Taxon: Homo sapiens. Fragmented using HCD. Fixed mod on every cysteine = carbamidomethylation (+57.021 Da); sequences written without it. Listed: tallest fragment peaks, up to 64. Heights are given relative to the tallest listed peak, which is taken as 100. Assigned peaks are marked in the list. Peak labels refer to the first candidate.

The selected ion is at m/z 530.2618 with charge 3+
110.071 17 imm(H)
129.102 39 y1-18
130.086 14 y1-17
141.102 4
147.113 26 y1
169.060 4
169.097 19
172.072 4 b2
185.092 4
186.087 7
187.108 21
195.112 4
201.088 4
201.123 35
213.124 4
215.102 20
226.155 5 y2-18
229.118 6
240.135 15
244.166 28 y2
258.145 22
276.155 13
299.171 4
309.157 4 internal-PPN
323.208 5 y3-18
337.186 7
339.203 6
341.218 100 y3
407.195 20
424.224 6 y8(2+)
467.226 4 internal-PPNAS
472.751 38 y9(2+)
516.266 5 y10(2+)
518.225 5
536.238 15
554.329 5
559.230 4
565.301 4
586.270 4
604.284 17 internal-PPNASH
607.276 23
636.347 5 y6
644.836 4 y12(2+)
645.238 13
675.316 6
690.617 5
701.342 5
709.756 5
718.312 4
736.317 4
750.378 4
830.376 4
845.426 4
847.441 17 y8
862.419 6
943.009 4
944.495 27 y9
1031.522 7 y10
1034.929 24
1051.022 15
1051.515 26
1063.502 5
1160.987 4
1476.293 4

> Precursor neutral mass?
1587.764 Da, i.e. (m/z − 1.00728) × 3.

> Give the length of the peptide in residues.
15 residues long.

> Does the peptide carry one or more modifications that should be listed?
No modification to report.

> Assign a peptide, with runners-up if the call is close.
NGEEKSPPNASHPPK 0.99

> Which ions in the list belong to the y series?
y1, y2, y3, y6, y8, y9, y10 and y12.

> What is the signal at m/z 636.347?
The ion at m/z 636.347 is y6, corresponding to the last 6 residues (ASHPPK), charge 1+.

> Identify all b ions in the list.
b2.